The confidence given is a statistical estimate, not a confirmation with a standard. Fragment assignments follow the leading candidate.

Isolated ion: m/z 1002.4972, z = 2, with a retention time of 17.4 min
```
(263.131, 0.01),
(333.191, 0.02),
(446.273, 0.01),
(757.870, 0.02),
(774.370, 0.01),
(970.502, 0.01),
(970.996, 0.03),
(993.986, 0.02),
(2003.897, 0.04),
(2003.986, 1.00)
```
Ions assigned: 2003.986 precursor; 333.191 y2; 993.986 precursor-NH3++; 757.870 y12++; 446.273 y3; 970.502 precursor-CH4SO++
Sequences that fit: {"VYVQHLM[+15.9949]VQEGEELWK": "60%"}

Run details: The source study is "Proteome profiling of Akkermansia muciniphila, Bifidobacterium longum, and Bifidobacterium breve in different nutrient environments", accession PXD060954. Organism of origin: Akkermansia muciniphila ATCC BAA-835. Cell pellets lysed in 8 M urea, reduced, FASP alkylation and trypsin digestion, C18 ZipTip desalting; nanoElute C18 (25 cm Aurora) separation on a timsTOF Pro in positive DDA-PASEF mode; spectral counting (NSAF) quantification. Protease for the digest: trypsin. What were the spectra measured on? timsTOF Pro.